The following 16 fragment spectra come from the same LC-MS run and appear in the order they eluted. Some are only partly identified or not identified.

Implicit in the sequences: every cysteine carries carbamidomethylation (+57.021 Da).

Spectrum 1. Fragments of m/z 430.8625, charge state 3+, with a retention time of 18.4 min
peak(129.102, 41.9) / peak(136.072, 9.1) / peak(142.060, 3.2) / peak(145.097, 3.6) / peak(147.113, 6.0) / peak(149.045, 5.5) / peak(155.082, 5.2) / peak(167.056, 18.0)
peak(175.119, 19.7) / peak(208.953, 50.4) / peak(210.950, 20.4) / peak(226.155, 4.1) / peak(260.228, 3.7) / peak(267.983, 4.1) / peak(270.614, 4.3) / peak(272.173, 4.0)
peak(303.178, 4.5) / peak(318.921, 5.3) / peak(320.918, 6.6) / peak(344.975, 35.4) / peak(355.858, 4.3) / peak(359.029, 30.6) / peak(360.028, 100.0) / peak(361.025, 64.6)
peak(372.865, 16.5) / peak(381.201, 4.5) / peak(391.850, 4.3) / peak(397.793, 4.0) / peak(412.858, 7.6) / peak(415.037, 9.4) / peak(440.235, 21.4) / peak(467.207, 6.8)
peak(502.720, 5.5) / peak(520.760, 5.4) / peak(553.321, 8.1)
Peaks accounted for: 175.12 [y1] | 303.18 [y2] | 440.24 [y3] | 553.32 [y4] | 467.21 [y6++] | 502.72 [y7++]
ID: ANTAY[Phospho]HLHQR [0.90]
Error: -0.7 ppm | Matched intensity: 12% | From protein: Erbin (ERBIN, Q96RT1) | Residues: 1038-1047

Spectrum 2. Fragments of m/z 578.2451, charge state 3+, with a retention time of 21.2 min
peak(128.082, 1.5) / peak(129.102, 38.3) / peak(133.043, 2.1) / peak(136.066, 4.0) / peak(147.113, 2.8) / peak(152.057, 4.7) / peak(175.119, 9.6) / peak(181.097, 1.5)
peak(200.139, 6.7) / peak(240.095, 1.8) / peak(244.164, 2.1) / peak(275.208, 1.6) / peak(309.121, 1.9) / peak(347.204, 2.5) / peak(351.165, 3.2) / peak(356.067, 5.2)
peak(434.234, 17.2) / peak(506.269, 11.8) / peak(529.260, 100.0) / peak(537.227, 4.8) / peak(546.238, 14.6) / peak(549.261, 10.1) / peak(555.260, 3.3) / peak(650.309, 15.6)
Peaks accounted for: 175.12 [y1] | 347.20 [y3] | 434.23 [y4] | 549.26 [y5] | 650.31 [y6] | 200.14 [b2] | 133.04 [imm. C(cam)]
ID: AKPPSSSS[Phospho]TCTDSATR [0.25]; or AKPPSSS[Phospho]STCTDSATR [0.20]; or AKPPSS[Phospho]SSTCTDSATR [0.20]; or AKPPS[Phospho]SSSTCTDSATR [0.15]

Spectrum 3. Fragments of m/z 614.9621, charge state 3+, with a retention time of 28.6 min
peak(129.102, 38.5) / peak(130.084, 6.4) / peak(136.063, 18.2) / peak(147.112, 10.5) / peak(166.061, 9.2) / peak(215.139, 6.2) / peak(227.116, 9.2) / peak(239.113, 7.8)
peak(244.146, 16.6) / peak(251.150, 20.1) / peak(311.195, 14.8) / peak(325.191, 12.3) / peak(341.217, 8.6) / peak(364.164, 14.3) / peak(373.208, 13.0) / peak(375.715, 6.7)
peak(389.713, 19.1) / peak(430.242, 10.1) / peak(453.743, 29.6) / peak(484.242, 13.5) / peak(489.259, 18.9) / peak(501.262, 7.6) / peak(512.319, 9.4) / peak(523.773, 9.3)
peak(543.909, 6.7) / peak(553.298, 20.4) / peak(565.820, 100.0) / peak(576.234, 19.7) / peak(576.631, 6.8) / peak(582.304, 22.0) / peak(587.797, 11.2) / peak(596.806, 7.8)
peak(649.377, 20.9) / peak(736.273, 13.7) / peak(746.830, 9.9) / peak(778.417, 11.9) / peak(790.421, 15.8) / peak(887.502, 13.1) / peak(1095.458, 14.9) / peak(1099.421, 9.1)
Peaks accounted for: 147.11 [y1] | 373.21 [y3] | 512.32 [b4] | 649.38 [b5] | 325.19 [b5++] | 778.42 [b6] | 389.71 [b6++] | 453.74 [b7++] | 489.26 [b8++] | 596.81 [b10++] | 129.10 [y1-H2O] | 130.08 [y1-NH3] | 553.30 [y5-H3PO4] | 484.24 [y9-H3PO4++] | 523.77 [b9-H2O++] | 587.80 [b10-H2O++] | 582.30 [precursor-H3PO4+++]
ID: LRLEHEQASQPT[Phospho]PEK [0.75]; or LRLEHEQAS[Phospho]QPTPEK [0.25]

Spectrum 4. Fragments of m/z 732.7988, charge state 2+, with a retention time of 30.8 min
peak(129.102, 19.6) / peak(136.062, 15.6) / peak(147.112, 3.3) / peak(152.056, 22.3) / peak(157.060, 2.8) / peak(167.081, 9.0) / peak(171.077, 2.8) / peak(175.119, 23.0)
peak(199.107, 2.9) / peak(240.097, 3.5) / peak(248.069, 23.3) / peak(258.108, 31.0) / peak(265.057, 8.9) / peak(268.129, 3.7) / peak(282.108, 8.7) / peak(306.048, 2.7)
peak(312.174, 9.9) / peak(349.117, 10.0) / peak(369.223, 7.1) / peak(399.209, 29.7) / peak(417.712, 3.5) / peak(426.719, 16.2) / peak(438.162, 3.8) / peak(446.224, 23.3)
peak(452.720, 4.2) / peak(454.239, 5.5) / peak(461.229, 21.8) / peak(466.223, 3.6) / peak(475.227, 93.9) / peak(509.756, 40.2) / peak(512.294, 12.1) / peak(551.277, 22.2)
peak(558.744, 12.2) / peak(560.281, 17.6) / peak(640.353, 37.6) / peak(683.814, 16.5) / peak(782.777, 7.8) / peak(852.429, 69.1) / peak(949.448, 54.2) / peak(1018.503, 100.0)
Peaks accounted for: 175.12 [y1] | 312.17 [y2] | 399.21 [y3] | 512.29 [y4] | 640.35 [y5] | 852.43 [y7] | 426.72 [y7++] | 558.74 [y9++] | 248.07 [b2] | 349.12 [b3] | 417.71 [y7-H2O++] | 461.23 [y8-H3PO4++] | 1018.50 [y9-H3PO4] | 509.76 [y9-H3PO4++] | 560.28 [y10-H3PO4++] | 683.81 [precursor-H3PO4++] | 199.11 [internal-TP] | 265.06 [internal-PS[Phospho]]
ID: SCTPS[Phospho]PDQISHR [0.99]
Error: -2.3 ppm | Matched intensity: 56% | From protein: Zinc finger CCCH-type antiviral protein 1 (ZC3HAV1, Q7Z2W4) | Residues: 271-282

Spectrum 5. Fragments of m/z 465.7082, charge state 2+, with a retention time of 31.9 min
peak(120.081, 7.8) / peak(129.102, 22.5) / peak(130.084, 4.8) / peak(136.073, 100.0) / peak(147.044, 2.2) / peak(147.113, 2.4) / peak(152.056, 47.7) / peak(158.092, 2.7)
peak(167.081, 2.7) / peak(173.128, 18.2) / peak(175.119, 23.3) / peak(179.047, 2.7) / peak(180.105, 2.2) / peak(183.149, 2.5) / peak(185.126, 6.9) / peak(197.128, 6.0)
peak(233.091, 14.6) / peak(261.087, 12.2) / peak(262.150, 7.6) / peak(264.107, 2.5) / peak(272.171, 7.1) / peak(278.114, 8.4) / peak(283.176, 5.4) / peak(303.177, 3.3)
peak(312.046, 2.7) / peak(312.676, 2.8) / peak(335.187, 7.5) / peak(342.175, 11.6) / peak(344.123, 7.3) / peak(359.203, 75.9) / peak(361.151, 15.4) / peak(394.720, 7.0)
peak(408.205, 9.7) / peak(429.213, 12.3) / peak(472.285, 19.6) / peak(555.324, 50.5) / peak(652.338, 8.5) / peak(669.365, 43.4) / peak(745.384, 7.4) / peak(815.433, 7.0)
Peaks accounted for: 175.12 [y1] | 262.15 [y2] | 359.20 [y3] | 472.29 [y4] | 278.11 [b2] | 158.09 [y1-NH3] | 342.18 [y3-NH3] | 555.32 [y5-H3PO4] | 669.37 [y6-H3PO4] | 335.19 [y6-H3PO4++] | 261.09 [b2-NH3] | 361.15 [b3-H3PO4] | 136.07 [imm. Y]
ID: YNT[Phospho]LPSR [0.99]
Error: +1.1 ppm | Matched intensity: 63% | From protein: Formin-like protein 2 (FMNL2, Q96PY5) | Residues: 200-206

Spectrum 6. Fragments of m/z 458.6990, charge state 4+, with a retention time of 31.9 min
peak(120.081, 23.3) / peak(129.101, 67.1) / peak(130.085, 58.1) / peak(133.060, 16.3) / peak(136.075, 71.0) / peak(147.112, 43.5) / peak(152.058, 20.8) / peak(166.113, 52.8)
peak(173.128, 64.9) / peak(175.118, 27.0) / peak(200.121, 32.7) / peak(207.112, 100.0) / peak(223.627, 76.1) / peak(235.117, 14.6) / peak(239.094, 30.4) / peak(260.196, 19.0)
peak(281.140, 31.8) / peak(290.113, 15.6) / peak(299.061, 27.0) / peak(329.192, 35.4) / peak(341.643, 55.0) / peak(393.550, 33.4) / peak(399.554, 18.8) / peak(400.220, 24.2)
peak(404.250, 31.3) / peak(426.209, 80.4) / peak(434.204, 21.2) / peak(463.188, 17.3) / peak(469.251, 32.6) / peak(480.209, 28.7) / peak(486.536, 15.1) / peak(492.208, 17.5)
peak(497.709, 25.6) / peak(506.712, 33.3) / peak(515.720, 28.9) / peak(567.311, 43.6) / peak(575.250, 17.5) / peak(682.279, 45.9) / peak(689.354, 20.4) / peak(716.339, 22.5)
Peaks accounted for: 147.11 [y1] | 260.20 [y2] | 404.25 [y4] | 567.31 [y5] | 129.10 [y1-H2O] | 130.09 [y1-NH3] | 515.72 [b10-H3PO4++] | 434.20 [precursor-H3PO4++++] | 120.08 [imm. F] | 136.08 [imm. Y]
ID: HS[Phospho]GSDRSSFSHYSGLK [0.50]; or HSGSDRSS[Phospho]FSHYSGLK [0.15]; or HSGSDRS[Phospho]SFSHYSGLK [0.10]; or HSGS[Phospho]DRSSFSHYSGLK [0.10]

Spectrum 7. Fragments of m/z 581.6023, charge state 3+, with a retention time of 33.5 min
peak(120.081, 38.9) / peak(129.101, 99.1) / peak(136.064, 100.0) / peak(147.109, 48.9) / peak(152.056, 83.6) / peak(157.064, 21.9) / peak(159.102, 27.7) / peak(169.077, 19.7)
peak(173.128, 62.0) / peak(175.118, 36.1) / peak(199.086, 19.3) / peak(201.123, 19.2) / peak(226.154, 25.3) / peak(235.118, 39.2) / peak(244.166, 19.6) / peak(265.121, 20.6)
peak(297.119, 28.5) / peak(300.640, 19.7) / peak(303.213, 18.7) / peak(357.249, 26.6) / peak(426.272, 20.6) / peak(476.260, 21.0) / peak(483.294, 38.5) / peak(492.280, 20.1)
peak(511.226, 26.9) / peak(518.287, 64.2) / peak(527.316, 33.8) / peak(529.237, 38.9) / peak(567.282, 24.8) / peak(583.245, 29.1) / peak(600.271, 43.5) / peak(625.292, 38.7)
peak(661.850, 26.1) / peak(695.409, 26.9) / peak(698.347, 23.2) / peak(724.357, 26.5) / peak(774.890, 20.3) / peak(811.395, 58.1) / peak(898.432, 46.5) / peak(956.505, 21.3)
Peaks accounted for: 357.25 [y3] | 625.29 [y5] | 724.36 [y6] | 811.40 [y7] | 898.43 [y8] | 529.24 [b5] | 600.27 [b6] | 129.10 [y1-H2O] | 426.27 [y4-H3PO4] | 527.32 [y5-H3PO4] | 297.12 [b3-NH3] | 511.23 [b5-H2O] | 583.25 [b6-NH3]
ID: QGQSQAASSSSVTS[Phospho]PIK [0.95]
Error: -1.9 ppm | Matched intensity: 36% | From protein: Cyclin-T2 (CCNT2, O60583) | Residues: 467-483

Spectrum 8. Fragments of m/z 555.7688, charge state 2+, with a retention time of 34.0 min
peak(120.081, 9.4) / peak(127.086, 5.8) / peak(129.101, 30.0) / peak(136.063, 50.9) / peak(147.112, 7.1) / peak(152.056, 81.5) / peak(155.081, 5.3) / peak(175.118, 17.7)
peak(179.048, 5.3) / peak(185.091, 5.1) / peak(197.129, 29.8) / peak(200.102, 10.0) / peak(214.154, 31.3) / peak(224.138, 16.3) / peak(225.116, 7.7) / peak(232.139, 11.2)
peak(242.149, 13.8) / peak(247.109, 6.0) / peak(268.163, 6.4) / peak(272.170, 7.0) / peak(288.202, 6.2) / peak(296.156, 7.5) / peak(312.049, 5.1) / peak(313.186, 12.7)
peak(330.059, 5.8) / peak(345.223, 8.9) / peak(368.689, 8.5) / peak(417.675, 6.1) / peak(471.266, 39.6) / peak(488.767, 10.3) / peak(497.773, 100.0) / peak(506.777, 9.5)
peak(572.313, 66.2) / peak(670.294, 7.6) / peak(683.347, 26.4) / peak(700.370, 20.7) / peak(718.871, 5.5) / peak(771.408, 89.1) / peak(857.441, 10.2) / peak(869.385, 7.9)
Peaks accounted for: 175.12 [y1] | 232.14 [y2] | 345.22 [y3] | 670.29 [y6] | 869.39 [y8] | 242.15 [b2] | 313.19 [b3] | 471.27 [y5-H3PO4] | 572.31 [y6-H3PO4] | 700.37 [y7-H3PO4] | 771.41 [y8-H3PO4] | 224.14 [b2-H2O] | 296.16 [b3-NH3] | 214.15 [a2] | 506.78 [precursor-H3PO4++] | 200.10 [internal-AQ]
ID: QLAQTGS[Phospho]LGR [0.95]
Error: +0.0 ppm | Matched intensity: 46% | From protein: SH3 domain-binding protein 1 (SH3BP1, Q9Y3L3) | Residues: 11-20

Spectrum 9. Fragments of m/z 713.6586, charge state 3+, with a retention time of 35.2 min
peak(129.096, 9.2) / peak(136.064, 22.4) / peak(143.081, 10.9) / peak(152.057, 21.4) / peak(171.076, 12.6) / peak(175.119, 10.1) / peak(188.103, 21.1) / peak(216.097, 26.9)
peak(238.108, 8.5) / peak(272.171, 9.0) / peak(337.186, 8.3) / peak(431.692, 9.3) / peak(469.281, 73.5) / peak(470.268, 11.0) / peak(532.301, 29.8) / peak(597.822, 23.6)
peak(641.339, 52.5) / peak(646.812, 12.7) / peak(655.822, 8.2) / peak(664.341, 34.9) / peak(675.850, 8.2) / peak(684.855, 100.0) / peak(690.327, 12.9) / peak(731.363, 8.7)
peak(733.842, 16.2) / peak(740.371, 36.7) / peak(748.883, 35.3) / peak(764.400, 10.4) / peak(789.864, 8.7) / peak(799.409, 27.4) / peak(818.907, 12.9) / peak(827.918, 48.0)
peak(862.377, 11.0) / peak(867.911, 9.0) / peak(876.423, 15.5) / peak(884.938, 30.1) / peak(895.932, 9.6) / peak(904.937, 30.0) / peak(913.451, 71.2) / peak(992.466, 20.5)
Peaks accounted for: 175.12 [y1] | 272.17 [y2] | 470.27 [y4] | 469.28 [y8++] | 646.81 [y11++] | 690.33 [y12++] | 733.84 [y13++] | 216.10 [b2] | 532.30 [y10-H3PO4++] | 597.82 [y11-H3PO4++] | 641.34 [y12-H3PO4++] | 684.86 [y13-H3PO4++] | 748.88 [y14-H3PO4++] | 799.41 [y15-H3PO4++] | 827.92 [y16-H3PO4++] | 884.94 [y17-H3PO4++] | 913.45 [y18-H3PO4++] | 188.10 [a2]
ID: NTGNGTQSSMGS[Phospho]PLTRPTPR [0.98]
Error: -1.7 ppm | Matched intensity: 65% | From protein: CLIP-associating protein 2 (CLASP2, O75122) | Residues: 881-900

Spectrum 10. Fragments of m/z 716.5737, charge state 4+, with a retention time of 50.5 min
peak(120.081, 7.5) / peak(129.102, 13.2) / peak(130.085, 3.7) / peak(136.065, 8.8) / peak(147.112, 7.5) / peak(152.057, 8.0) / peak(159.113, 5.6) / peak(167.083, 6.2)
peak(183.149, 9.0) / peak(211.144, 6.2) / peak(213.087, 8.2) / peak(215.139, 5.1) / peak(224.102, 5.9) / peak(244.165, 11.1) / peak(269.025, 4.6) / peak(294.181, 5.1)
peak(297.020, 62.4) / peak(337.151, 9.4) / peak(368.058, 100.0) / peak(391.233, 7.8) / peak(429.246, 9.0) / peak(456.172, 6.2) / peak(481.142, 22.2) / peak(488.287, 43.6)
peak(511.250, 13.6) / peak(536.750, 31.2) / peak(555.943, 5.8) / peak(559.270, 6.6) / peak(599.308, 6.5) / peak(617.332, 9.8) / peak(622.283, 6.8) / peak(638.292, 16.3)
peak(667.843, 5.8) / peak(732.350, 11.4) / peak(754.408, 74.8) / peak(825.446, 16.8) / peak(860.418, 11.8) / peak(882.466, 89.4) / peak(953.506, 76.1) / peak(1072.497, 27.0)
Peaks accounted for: 147.11 [y1] | 294.18 [y2] | 391.23 [y3] | 488.29 [y4] | 617.33 [y5] | 732.35 [y6] | 860.42 [y7] | 1072.50 [y9] | 536.75 [y9++] | 599.31 [y15+++] | 129.10 [y1-H2O] | 130.09 [y1-NH3] | 167.08 [b2-H3PO4] | 456.17 [internal-PDQD] | 120.08 [imm. F]
ID: S[Phospho]PTS[Phospho]PSHLTHFKPLTPDQDEPPFK [0.45]; or S[Phospho]PTSPSHLTHFKPLT[Phospho]PDQDEPPFK [0.20]; or S[Phospho]PTSPS[Phospho]HLTHFKPLTPDQDEPPFK [0.10]; or S[Phospho]PTSPSHLT[Phospho]HFKPLTPDQDEPPFK [0.05]

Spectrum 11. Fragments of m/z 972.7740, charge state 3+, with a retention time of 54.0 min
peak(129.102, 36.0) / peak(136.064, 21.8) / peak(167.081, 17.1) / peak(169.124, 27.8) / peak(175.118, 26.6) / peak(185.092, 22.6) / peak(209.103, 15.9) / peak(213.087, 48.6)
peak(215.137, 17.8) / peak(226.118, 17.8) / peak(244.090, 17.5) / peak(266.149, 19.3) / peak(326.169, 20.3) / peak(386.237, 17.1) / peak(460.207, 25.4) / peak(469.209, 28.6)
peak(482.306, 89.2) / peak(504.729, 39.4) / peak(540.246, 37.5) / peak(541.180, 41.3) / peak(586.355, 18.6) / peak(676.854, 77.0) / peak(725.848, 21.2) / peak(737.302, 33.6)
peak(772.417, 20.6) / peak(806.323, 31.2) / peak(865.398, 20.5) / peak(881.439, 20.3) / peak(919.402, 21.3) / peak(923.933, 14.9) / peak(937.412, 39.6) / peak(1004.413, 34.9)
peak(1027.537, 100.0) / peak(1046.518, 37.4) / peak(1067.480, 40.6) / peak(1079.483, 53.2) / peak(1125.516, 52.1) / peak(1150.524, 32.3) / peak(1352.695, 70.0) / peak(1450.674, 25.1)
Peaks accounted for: 1125.52 [y11] | 1450.67 [y14] | 725.85 [y14++] | 919.40 [y19++] | 209.10 [b2] | 541.18 [b5] | 737.30 [b7] | 937.41 [b9] | 469.21 [b9++] | 504.73 [b10++] | 1079.48 [b11] | 540.25 [b11++] | 1150.52 [b12] | 129.10 [y1-H2O] | 386.24 [y4-H3PO4] | 586.36 [y6-H3PO4] | 772.42 [y8-H3PO4] | 1027.54 [y11-H3PO4] | 1352.70 [y14-H3PO4] | 676.85 [y14-H3PO4++] | 806.32 [b8-H2O] | 460.21 [b9-H2O++] | 167.08 [internal-SP-H2O] | 185.09 [internal-SP] | 213.09 [internal-DP] | 244.09 [internal-AGD] | 326.17 [internal-PDI]
ID: AHCGDPVSLAAAGDGSPDIGPTGELSGS[Phospho]LK [0.65]; or AHCGDPVSLAAAGDGSPDIGPTGELS[Phospho]GSLK [0.25]
From protein: FYVE, RhoGEF and PH domain-containing protein 3 (FGD3, Q5JSP0) | Residues: 41-70

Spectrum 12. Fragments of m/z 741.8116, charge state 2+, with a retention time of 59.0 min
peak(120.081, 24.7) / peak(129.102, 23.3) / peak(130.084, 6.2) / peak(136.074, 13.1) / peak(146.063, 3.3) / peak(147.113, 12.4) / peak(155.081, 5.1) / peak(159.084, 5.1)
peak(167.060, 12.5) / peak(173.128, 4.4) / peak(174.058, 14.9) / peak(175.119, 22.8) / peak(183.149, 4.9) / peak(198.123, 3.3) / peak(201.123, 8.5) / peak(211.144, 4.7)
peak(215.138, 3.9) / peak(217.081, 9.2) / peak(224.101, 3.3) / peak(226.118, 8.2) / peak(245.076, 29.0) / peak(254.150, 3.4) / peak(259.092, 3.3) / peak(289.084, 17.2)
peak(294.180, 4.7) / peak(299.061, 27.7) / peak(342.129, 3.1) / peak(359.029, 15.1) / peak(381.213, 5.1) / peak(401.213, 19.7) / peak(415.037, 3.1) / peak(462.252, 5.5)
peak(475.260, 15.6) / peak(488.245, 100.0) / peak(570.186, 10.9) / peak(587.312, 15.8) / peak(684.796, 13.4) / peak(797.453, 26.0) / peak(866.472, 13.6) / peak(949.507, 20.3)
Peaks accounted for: 175.12 [y1] | 401.21 [y3] | 488.25 [y4] | 587.31 [y5] | 797.45 [y7] | 174.06 [b1] | 289.08 [b2] | 866.47 [y8-H3PO4] | 146.06 [a1] | 183.15 [internal-PL-CO] | 211.14 [internal-PL] | 217.08 [internal-DE-CO] | 245.08 [internal-DE]
ID: [Acetyl]-MDETS[Phospho]PLVSPER [0.98]
Error: -1.5 ppm | Matched intensity: 51% | From protein: Phosphatidylinositol 4-kinase type 2-alpha (PI4K2A, Q9BTU6) | Residues: 1-12

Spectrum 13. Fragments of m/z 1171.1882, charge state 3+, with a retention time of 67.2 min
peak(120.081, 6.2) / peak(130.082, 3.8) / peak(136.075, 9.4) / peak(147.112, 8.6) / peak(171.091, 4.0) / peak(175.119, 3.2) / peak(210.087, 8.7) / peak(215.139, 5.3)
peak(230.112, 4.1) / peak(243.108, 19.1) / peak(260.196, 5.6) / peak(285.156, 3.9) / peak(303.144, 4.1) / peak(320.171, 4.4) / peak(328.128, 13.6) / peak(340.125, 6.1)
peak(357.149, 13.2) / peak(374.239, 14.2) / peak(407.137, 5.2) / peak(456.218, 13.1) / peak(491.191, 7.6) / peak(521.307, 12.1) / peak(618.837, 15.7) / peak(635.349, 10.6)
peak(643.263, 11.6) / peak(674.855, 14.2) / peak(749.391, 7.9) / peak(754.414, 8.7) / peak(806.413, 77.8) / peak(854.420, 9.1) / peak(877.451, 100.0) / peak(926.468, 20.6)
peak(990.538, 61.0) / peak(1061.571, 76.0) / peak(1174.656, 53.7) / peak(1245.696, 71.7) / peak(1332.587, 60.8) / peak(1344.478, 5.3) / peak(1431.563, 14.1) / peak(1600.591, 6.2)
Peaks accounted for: 147.11 [y1] | 260.20 [y2] | 374.24 [y3] | 521.31 [y4] | 635.35 [y5] | 749.39 [y6] | 806.41 [y7] | 877.45 [y8] | 990.54 [y9] | 1061.57 [y10] | 1174.66 [y11] | 1245.70 [y12] | 320.17 [b2] | 303.14 [b2-NH3] | 1344.48 [b11-H3PO4] | 1600.59 [b15-H3PO4] | 243.11 [internal-NQ] | 285.16 [internal-NVA] | 357.15 [internal-NQN] | 456.22 [internal-NQNV] | 120.08 [imm. F] | 136.08 [imm. Y]
ID: YRTS[Phospho]GS[Phospho]DEEQEGAGAINQNVALAIAGNNFNLK [0.40]; or YRT[Phospho]S[Phospho]GSDEEQEGAGAINQNVALAIAGNNFNLK [0.25]; or YRT[Phospho]SGS[Phospho]DEEQEGAGAINQNVALAIAGNNFNLK [0.20]
From protein: Dedicator of cytokinesis protein 8 (DOCK8, Q8NF50) | Residues: 1240-1271

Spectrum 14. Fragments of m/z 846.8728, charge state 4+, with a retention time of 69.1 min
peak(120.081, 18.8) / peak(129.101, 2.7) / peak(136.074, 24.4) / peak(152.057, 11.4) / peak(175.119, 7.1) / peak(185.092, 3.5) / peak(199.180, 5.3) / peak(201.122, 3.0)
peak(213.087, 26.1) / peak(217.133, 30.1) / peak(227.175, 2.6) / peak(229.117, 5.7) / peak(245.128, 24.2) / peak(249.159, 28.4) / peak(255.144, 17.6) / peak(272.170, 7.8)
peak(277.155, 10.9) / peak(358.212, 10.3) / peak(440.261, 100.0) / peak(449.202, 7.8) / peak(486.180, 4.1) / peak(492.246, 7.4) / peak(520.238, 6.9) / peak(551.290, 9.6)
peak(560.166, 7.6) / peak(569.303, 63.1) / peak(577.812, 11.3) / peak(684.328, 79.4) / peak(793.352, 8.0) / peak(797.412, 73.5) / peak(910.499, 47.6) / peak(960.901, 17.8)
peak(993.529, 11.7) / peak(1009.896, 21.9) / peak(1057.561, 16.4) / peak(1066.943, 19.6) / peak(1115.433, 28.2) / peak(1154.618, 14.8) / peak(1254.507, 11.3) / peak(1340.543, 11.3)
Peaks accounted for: 175.12 [y1] | 272.17 [y2] | 440.26 [y4] | 569.30 [y5] | 684.33 [y6] | 797.41 [y7] | 910.50 [y8] | 1057.56 [y9] | 1154.62 [y10] | 577.81 [y10++] | 277.16 [b2] | 449.20 [b4] | 520.24 [b5] | 1009.90 [b18++] | 255.14 [y2-NH3] | 551.29 [y5-H2O] | 793.35 [b8-H3PO4] | 960.90 [b18-H3PO4++] | 1066.94 [b20-H3PO4++] | 249.16 [a2] | 492.25 [a5] | 185.09 [internal-DP-CO] | 199.18 [internal-LL-CO] | 201.12 [internal-LD-CO] | 213.09 [internal-DP] | 217.13 [internal-PF-CO] | 227.18 [internal-LL] | 229.12 [internal-LD] | 245.13 [internal-PF] | 358.21 [internal-PFL] | 120.08 [imm. F] | 136.07 [imm. Y]
ID: YLGDAFGS[Phospho]PQTDHGFETDPDPFLLDEPAPR [0.75]; or YLGDAFGSPQT[Phospho]DHGFETDPDPFLLDEPAPR [0.05]; or YLGDAFGSPQTDHGFET[Phospho]DPDPFLLDEPAPR [0.05]
From protein: Zinc finger protein 395 (ZNF395, Q9H8N7) | Residues: 241-270

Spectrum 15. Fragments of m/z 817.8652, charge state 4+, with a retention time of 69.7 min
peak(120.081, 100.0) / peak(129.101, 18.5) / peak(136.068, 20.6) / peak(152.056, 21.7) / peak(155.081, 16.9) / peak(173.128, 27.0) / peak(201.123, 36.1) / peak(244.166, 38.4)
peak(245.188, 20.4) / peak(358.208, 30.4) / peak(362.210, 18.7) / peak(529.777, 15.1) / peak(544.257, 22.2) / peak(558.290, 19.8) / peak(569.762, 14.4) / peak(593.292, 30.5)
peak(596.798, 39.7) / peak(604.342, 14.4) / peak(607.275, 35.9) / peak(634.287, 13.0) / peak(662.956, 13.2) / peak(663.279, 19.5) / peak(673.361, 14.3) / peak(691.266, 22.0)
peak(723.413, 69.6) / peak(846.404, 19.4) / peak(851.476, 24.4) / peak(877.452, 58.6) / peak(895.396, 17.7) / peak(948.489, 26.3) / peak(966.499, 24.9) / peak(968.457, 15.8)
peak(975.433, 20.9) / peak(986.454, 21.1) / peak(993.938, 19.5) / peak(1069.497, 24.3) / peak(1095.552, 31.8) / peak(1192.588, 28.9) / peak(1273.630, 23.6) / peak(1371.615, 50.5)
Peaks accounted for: 244.17 [y2] | 358.21 [y3] | 604.34 [y5] | 975.43 [y8] | 895.40 [b15++] | 129.10 [y1-H2O] | 673.36 [y6-H3PO4] | 877.45 [y8-H3PO4] | 948.49 [y9-H3PO4] | 1095.55 [y10-H3PO4] | 846.40 [b15-H3PO4++] | 993.94 [b17-H2O++] | 120.08 [imm. F]
ID: ARLS[Phospho]YSDKNLIDSMDQSAFAGFS[Phospho]FVNPK [0.30]; or ARLSYS[Phospho]DKNLIDSMDQSAFAGFS[Phospho]FVNPK [0.30]; or ARLSYSDKNLIDS[Phospho]MDQSAFAGFS[Phospho]FVNPK [0.25]
From protein: Protein kinase C delta type (PRKCD, Q05655) | Residues: 642-669

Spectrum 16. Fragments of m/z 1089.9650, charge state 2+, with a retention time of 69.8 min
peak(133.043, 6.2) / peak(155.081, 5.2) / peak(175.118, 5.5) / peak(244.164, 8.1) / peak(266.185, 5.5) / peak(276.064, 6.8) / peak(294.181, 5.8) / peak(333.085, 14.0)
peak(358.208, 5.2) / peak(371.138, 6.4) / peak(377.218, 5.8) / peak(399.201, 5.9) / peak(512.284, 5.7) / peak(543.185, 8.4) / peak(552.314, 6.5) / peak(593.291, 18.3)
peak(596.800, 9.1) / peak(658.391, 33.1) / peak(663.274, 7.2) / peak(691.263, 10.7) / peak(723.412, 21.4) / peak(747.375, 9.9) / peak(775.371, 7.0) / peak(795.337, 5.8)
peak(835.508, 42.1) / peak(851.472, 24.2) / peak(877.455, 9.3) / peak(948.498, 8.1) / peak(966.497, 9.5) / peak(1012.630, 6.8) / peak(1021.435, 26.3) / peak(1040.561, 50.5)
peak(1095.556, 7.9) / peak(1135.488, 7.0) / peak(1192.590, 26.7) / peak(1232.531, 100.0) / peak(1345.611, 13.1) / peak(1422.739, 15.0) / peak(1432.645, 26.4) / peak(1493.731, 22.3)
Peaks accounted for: 175.12 [y1] | 552.31 [y4] | 795.34 [y5] | 1021.44 [y7] | 1135.49 [y8] | 1232.53 [y9] | 1345.61 [y10] | 1432.65 [y11] | 371.14 [b3-H2O] | 543.19 [b5-H2O] | 333.09 [internal-CDG] | 133.04 [imm. C(cam)]
ID: EVCDGWSLPNPEY[Phospho]YTLR [0.95]; or EVCDGWSLPNPEYY[Phospho]TLR [0.05]
Error: +1.2 ppm | Matched intensity: 36% | From protein: Engulfment and cell motility protein 2 (ELMO2, Q96JJ3) | Residues: 36-52

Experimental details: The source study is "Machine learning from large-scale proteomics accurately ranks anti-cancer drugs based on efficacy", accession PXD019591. This one is from Homo sapiens. Conditions of this sample: material: cancer cell line. Proteins were digested with trypsin. Measurements were performed with Q Exactive Plus as the instrument.